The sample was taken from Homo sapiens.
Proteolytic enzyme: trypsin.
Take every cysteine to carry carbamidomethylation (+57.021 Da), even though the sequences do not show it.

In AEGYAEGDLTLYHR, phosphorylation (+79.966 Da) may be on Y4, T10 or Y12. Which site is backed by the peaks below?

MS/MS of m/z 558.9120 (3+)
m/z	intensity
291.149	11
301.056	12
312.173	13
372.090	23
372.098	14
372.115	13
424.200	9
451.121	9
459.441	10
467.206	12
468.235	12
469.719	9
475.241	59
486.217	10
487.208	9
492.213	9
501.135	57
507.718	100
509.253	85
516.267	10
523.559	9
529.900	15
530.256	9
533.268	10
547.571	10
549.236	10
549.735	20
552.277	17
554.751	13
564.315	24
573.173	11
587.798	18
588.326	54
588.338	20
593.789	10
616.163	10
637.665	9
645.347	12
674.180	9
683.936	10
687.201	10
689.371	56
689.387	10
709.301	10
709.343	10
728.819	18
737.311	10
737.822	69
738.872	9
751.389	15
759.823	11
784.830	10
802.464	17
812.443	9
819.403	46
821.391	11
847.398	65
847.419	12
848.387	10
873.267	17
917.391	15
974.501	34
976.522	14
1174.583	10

With the modification on Y4 there is a fit to b4+ at 501.135, y5+ at 689.371 and y8+ at 974.501; with it on T10 there is not. Ion evidence (y3+ at 475.241, b4+ at 501.135 and y5+ at 689.371) fits Y4, not Y12. Localized to Y4: AEGY[Phospho]AEGDLTLYHR.

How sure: 0.99
Fragment ions: 312.17 y2+, 372.10 GY[Phospho]A internal, 475.24 y3+, 492.21 y12+++, 501.14 b4+, 552.28 y9++, 587.80 y10++, 588.33 y4+, 689.37 y5+, 709.30 y11++, 728.82 y12-H2O++, 737.82 y12++, 802.46 y6+, 873.27 b8+, 974.50 y8+, 1174.58 y10+